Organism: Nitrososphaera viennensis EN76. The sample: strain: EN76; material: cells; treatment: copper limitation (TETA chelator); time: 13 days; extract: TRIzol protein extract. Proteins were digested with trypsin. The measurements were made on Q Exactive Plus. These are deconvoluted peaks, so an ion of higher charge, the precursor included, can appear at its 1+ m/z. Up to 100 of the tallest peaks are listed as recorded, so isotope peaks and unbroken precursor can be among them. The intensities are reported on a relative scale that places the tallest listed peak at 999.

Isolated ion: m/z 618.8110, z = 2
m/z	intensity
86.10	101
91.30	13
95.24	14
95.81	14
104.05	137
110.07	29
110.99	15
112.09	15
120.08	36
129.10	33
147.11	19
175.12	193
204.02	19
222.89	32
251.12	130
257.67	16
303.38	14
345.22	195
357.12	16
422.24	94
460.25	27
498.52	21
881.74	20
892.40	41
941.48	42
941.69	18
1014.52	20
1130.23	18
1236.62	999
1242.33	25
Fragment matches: y1 +R 175.12, y3 +GL 345.22, y4 +D 460.25, y7 2+ +NLR 422.24, b7 892.40, y8-NH3 941.48, a2 251.12, parent 1236.62, L/I immonium 86.10, M immonium 104.05, R-NH3 immonium 112.09, F immonium 120.08
Top hit: MFDNLRDGLR, probability 90%
Elemental formula: C52H85N17O16S | Monoisotopic mass: 1235.6081 Da | Bonds covered: 4 of 9 | Source protein: Signal recognition particle 54 kDa protein (srp54, A0A060HKW9) | Protein positions: 1-10 | Species: Nitrososphaera viennensis | Precursor neutral mass: 1235.607 Da | Stretches of unproven order: M1-D3, N4-R6, G8-L9